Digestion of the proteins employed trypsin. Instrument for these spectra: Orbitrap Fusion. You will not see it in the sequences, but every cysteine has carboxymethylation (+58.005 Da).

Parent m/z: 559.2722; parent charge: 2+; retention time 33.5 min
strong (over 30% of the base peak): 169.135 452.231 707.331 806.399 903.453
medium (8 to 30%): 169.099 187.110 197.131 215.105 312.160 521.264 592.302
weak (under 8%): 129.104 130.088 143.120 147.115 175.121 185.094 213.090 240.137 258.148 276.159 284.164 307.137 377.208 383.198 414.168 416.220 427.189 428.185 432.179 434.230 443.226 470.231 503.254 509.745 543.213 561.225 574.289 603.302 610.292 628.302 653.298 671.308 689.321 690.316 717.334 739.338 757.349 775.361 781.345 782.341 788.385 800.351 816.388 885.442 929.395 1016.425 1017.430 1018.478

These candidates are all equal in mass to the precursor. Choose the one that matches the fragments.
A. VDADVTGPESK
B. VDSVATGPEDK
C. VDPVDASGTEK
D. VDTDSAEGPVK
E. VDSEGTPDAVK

VDPVDASGTEK, labeled C. b and y ions matched: 6 for A, 7 for B, 14 for C, 6 for D and 6 for E.

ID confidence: 99%
Peaks accounted for:
| m/z | ion |
|---|---|
| 129.104 | y1-H2O |
| 130.088 | y1-NH3 |
| 147.115 | y1 |
| 169.135 | int PV-CO |
| 185.094 | int DP-CO |
| 187.110 | a2 |
| 197.131 | int PV |
| 213.090 | int DP |
| 215.105 | b2 |
| 258.148 | y2-H2O |
| 276.159 | y2 |
| 284.164 | a3 |
| 312.160 | b3 |
| 377.208 | y3 |
| 383.198 | int PVDA |
| 416.220 | y4-H2O |
| 427.189 | int DPVD |
| 434.230 | y4 |
| 443.226 | y9-H2O 2+ |
| 452.231 | y9 2+ |
| 470.231 | int PVDAS |
| 503.254 | y5-H2O |
| 509.745 | y10 2+ |
| 521.264 | y5 |
| 574.289 | y6-H2O |
| 592.302 | y6 |
| 689.321 | y7-H2O |
| 707.331 | y7 |
| 788.385 | y8-H2O |
| 806.399 | y8 |
| 885.442 | y9-H2O |
| 903.453 | y9 |
| 1018.478 | y10 |